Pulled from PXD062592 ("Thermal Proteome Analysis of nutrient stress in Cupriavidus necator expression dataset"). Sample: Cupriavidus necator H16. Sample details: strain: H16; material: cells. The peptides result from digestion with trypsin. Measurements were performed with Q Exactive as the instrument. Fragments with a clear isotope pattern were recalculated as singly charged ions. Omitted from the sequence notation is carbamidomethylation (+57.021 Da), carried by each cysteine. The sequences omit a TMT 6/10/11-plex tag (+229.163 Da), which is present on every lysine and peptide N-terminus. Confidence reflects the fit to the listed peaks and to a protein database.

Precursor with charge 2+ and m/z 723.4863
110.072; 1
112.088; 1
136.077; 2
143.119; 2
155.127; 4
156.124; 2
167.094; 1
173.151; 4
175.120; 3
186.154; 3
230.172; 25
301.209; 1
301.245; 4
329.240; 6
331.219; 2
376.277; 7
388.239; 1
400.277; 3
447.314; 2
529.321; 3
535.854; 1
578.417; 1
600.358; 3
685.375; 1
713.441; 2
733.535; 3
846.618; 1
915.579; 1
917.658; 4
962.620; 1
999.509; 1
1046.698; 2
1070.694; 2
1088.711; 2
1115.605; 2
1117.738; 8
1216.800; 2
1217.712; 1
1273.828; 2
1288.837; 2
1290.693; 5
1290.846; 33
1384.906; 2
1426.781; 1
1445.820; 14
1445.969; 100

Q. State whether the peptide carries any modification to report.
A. Nope.

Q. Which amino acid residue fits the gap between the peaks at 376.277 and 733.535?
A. For a gap of 357.258, the match is lysine (K) with a TMT 6/10/11-plex tag, with residue mass 357.258.

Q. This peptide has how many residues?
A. Its length is 7 residues.

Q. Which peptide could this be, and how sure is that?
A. VAEAIKK, 99%

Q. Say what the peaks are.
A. intact tag (230.172) | a1 (301.245) | b1 (329.240) | y1 (376.277) | b2 (400.277) | b3 (529.321) | b6++ (535.854) | b4 (600.358) | b5 (713.441) | y2 (733.535) | y3 (846.618) | y4 (917.658) | y5 (1046.698) | b6 (1070.694) | y6 (1117.738) | precursor (1445.969)

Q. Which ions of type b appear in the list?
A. b1, b2, b3, b4, b5 and b6.

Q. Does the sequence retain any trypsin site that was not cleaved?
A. Missed cleavages: 1; C-terminal to K6.

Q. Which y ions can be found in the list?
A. y1, y2, y3, y4, y5 and y6.

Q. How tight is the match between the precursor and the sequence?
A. Theory gives m/z 723.4866; the error is then -0.4 ppm.